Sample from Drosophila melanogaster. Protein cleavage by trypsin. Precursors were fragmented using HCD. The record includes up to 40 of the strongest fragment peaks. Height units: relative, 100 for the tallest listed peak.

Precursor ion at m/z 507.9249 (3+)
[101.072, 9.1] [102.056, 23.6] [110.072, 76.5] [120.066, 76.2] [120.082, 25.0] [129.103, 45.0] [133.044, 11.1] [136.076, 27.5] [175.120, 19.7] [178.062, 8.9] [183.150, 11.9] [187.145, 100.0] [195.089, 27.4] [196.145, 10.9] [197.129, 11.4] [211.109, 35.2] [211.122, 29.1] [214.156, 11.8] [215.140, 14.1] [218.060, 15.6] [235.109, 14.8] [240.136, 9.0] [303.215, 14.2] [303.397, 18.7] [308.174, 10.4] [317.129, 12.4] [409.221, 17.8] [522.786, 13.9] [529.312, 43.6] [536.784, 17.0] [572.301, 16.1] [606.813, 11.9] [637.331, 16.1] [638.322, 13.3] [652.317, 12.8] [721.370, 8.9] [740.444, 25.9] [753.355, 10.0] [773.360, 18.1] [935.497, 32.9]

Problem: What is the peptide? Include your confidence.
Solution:
#1 TIGHLDINAHAC[+57.0215]VT 99%

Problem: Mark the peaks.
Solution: 102.056 is y1-H2O; 110.072 is imm(H); 120.066 is y1; 133.044 is imm(C(cam)); 187.145 is a2; 195.089 is internal GH; 197.129 is b2-H2O; 215.140 is b2; 308.174 is internal IGH; 409.221 is b4; 536.784 is b10²⁺; 572.301 is b11²⁺; 637.331 is b6; 652.317 is b12²⁺; 935.497 is b9

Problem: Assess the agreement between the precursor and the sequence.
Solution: Calculation gives m/z 507.9208, hence an error of +8.1 ppm.

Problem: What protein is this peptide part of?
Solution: Glutamate dehydrogenase, mitochondrial (Gdh, P54385), residues 234 to 247.

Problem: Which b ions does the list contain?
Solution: b2, b4, b6, b9, b10, b11 and b12.